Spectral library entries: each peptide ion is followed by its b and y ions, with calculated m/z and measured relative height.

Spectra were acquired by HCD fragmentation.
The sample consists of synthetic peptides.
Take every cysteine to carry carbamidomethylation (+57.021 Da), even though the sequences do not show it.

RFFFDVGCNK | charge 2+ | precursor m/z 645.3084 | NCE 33
```
147.113; 200 y1
261.156; 237 y2
304.177; 22 b2
357.174; 14 b5^2
451.245; 61 b3
478.208; 170 y4
577.276; 195 y5
598.314; 87 b4
692.303; 24 y6
713.341; 999 b5
812.409; 200 b6
839.372; 15 y7
869.430; 320 b7
986.440; 16 y8
1029.461; 187 b8
1133.508; 17 y9
1143.504; 118 b9
```

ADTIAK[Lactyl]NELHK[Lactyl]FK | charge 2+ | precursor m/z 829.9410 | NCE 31
```
147.113; 999 y1
187.071; 177 b2
288.119; 881 b3
294.181; 300 y2
401.203; 558 b4
472.240; 444 b5
494.297; 455 y3
583.296; 31 b10^2
594.325; 15 y8^2
629.843; 320 y9^2
631.356; 578 y4
672.356; 67 b6
686.385; 29 y10^2
736.909; 94 y11^2
744.440; 391 y5
873.483; 280 y6
915.442; 65 b8
987.526; 555 y7
1028.526; 12 b9
1165.585; 19 b10
1187.642; 490 y8
1258.679; 986 y9
1365.701; 70 b11
1371.763; 101 y10
1512.769; 30 b12
```

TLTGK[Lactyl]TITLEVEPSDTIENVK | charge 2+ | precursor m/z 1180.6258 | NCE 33
```
147.113; 131 y1
215.139; 398 b2
316.187; 103 b3
360.224; 136 y3
489.267; 320 y4
573.324; 176 b5
703.398; 316 y6
818.425; 110 y7
1002.510; 999 y9
1131.553; 370 y10
1230.621; 502 y11
1359.664; 351 y12
1472.748; 195 y13
1573.796; 508 y14
1787.927; 201 y16
```

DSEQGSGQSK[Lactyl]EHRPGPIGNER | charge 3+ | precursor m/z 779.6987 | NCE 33
```
175.119; 105 y1
203.066; 78 b2
304.162; 14 y2
332.109; 59 b3
418.204; 12 y3
420.222; 17 y8^2
460.167; 20 b4
475.226; 17 y4
498.273; 75 y9^2
517.189; 24 b5
566.802; 206 y10^2
604.221; 11 b6
631.323; 104 y11^2
661.242; 11 b7
731.381; 180 y12^2
774.898; 239 y13^2
838.927; 83 y14^2
839.437; 249 y8
867.438; 386 y15^2
910.954; 259 y16^2
939.464; 999 y17^2
1003.494; 276 y18^2
1068.015; 51 y19^2
1132.597; 10 y10
```

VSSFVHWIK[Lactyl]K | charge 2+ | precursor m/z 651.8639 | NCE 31
```
147.113; 728 y1
187.108; 500 b2
274.140; 113 b3
347.229; 999 y2
392.229; 254 y5^2
421.208; 304 b4
422.211; 46 b7^2
441.763; 159 y6^2
460.313; 324 y3
515.298; 217 y7^2
520.277; 89 b5
558.814; 651 y8^2
578.811; 21 b9^2
602.330; 742 y9^2
646.392; 447 y4
657.336; 445 b6
783.451; 854 y5
843.415; 227 b7
882.520; 312 y6
956.499; 202 b8
1029.588; 116 y7
1116.620; 216 y8
1156.615; 129 b9
1203.652; 193 y9
```

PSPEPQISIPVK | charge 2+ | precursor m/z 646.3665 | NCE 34
```
147.113; 655 y1
185.092; 368 b2
343.234; 482 y3
411.187; 119 b4
441.276; 546 y8^2
543.350; 103 y5
554.324; 184 y10^2
597.840; 106 y11^2
656.434; 81 y6
749.383; 364 b7
784.493; 57 y7
881.545; 999 y8
1010.588; 62 y9
1107.641; 284 y10
1194.673; 96 y11
```

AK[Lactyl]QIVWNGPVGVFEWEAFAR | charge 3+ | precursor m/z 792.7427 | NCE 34
```
175.119; 175 y1
246.156; 94 y2
272.160; 428 b2
390.195; 10 y6^2
393.224; 146 y3
400.219; 468 b3
464.262; 335 y4
485.261; 86 b8^2
513.303; 318 b4
593.304; 266 y5
612.372; 247 b5
704.356; 32 y12^2
732.867; 18 y13^2
779.383; 588 y6
798.451; 103 b6
908.426; 422 y7
912.494; 23 b7
969.515; 137 b8
1055.495; 999 y8
1154.563; 204 y9
1211.584; 656 y10
1222.658; 23 b11
1310.653; 111 y11
1407.706; 140 y12
1464.727; 78 y13
1578.770; 34 y14
```

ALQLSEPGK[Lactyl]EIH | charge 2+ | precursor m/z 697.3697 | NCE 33
```
156.077; 157 y1
185.128; 225 b2
269.161; 94 y2
313.187; 444 b3
376.701; 84 y6^2
398.203; 95 y3
426.271; 64 b4
513.303; 22 b5
598.320; 77 y4
642.346; 10 b6
655.341; 77 y5
752.394; 999 y6
881.436; 69 y7
968.468; 360 y8
1081.552; 218 y9
1209.611; 13 y10
```

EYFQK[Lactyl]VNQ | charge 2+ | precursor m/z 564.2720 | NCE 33
```
147.076; 993 y1
261.119; 999 y2
293.113; 509 b2
360.188; 67 y3
384.682; 21 b5^2
440.182; 106 b3
560.304; 76 y4
568.240; 176 b4
768.356; 391 b5
867.425; 75 b6
981.468; 18 b7
```

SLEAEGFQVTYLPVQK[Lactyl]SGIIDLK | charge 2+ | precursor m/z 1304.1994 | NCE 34
```
147.113; 104 y1
201.123; 439 b2
260.197; 239 y2
330.166; 241 b3
375.224; 185 y3
401.203; 131 b4
488.308; 173 y4
658.413; 247 y6
734.336; 121 b7
745.445; 365 y7
945.562; 178 y8
1073.620; 117 y9
1269.741; 999 y11
1382.825; 271 y12
1746.005; 113 y15
```

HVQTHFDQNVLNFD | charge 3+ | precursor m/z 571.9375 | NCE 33
```
134.045; 85 y1
237.135; 138 b2
281.113; 178 y2
395.156; 37 y3
433.201; 218 b7^2
466.241; 207 b4
497.230; 392 b8^2
554.252; 999 b9^2
603.300; 61 b5
603.786; 302 b10^2
721.352; 116 y6
750.368; 255 b6
865.395; 74 b7
993.454; 231 b8
1107.497; 40 b9
```

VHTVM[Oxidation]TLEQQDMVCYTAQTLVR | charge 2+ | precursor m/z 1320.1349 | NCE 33
```
175.119; 409 y1
237.135; 999 b2
338.182; 746 b3
437.251; 163 b4
488.319; 188 y4
687.415; 166 y6
788.462; 125 y7
798.418; 136 b7
951.526; 175 y8
```